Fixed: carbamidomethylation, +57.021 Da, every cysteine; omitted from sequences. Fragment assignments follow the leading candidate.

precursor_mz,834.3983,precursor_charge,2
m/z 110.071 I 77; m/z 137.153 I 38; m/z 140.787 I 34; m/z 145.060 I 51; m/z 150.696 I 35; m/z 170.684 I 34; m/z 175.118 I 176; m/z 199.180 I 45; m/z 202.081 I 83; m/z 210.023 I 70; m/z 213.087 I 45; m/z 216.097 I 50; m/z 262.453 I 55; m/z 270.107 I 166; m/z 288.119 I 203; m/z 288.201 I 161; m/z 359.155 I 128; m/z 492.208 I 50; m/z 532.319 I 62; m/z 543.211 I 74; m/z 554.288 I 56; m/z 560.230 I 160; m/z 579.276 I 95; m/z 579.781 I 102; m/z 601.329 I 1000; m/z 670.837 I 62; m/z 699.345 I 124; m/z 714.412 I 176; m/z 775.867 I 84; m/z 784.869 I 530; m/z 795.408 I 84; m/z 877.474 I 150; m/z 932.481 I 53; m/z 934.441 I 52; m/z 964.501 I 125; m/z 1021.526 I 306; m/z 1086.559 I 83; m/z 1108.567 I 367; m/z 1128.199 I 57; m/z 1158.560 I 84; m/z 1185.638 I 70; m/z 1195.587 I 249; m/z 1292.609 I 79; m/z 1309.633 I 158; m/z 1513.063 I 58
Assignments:
| m/z | ion |
|---|---|
| 175.118 | y(1) |
| 288.201 | y(2) |
| 601.329 | y(5) |
| 714.412 | y(6) |
| 877.474 | y(7) |
| 964.501 | y(8) |
| 1021.526 | y(9) |
| 1108.567 | y(10) |
| 1195.587 | y(11) |
| 1309.633 | y(12) |
| 288.119 | b(3) |
| 359.155 | b(4) |
| 560.230 | b(6) |
| 1292.609 | y(12)-17 |
| 213.087 | b(2)-18 |
| 270.107 | b(3)-18 |
| 543.211 | b(6)-17 |
| 145.060 | internal SG |
| 202.081 | internal NS |
| 216.097 | internal SGA |
Assignment: (ac)-TSGANSSGSYLPSEIR
How sure: high, 99%
Modifications: acetylation on the N-terminus; Molecular formula: C69H110N20O28; Theoretical neutral mass: 1666.7798 Da; Intensity explained: 65%; Protein: Coiled-coil domain-containing protein 196 (CCDC196, A0A1B0GTZ2); Protein positions: 2-17; Precursor neutral mass: 1666.782 Da

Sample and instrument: Derived from Homo sapiens. Protein cleavage by trypsin. Tandem mass spectra were obtained on Orbitrap Fusion Lumos.